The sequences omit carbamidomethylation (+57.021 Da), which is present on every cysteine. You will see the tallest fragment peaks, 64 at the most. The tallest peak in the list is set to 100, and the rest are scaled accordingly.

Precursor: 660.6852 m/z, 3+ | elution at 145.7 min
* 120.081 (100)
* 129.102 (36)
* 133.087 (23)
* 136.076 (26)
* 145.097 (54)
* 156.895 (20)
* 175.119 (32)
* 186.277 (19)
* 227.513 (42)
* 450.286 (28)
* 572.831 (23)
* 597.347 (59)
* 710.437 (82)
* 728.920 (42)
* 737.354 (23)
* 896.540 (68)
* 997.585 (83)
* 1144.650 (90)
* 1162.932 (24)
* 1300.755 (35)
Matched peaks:
y1 +R	175.119
y3 +FK	450.286
y4 +F	597.347
y5 +L	710.437
y7 +SV	896.540
y8 +T	997.585
y9 +F	1144.650
y9^2+	572.831
y11 +GV	1300.755
y13^2+ +GV	728.920
a2	145.097
imm F	120.081
Ranked matches: {"TAM[+15.9949]GFGVGVFTSVLFFKR": "99%"}
Mods: oxidation on M3; Calculated monoisotopic mass: 1979.0339 Da; Bond coverage: 9 of 17; From protein: MICOS complex subunit MIC10 (MIC10, Q96VH5); Protein positions: 45-62; Organism: Saccharomyces cerevisiae; Observed mass: 1979.034 Da; Stretches of unproven order: T1-F5, G6-V7, G8-V9, S12-V13, F16-K17

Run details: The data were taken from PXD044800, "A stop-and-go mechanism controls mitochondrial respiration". Organism: Saccharomyces cerevisiae. Sample conditions: material: mitochondria. Protein cleavage by trypsin. The instrument was Orbitrap Exploris 480.